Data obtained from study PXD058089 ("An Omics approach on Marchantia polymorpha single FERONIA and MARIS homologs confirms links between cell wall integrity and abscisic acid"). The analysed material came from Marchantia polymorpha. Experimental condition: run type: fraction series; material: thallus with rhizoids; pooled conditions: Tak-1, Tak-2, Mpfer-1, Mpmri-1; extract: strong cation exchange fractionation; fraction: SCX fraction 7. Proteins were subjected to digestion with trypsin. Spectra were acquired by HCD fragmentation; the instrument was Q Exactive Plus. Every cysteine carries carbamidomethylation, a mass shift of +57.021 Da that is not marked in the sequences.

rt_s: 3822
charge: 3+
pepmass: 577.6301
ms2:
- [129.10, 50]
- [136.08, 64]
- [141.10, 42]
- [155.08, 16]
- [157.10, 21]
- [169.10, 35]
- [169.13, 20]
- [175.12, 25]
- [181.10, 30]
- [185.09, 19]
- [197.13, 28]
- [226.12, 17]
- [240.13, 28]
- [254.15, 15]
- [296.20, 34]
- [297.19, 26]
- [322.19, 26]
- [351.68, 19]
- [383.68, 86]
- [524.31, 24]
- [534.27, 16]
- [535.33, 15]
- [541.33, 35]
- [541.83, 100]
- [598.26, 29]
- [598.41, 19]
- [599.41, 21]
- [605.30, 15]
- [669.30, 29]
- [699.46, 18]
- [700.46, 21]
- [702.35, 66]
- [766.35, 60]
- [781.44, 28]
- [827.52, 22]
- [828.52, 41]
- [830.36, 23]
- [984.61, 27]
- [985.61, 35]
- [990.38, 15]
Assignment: EKPVVIDPSPAFEM(ox)R
Match confidence: 90%
Close rivals: none close
Modifications: oxidation on M14 | Calculated monoisotopic mass: 1729.8709 Da | Cleavages seen: 5 of 14 | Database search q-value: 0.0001 | Precursor neutral mass: 1729.868 Da | Residues the ladder does not order: E1-D7, P8-S9, F12-M14
Peak labels: 175.12 (y1) | 598.26 (y4) | 669.30 (y5) | 766.35 (y6) | 383.68 (y6++) | 781.44 (b7) | 534.27 (y4-CH4SO) | 605.30 (y5-CH4SO) | 702.35 (y6-CH4SO) | 351.68 (y6-CH4SO++) | 240.13 (b2-H2O) | 169.10 (b3-H2O++) | 535.33 (b5-H2O) | 296.20 (PVV internal) | 524.31 (PVVID internal)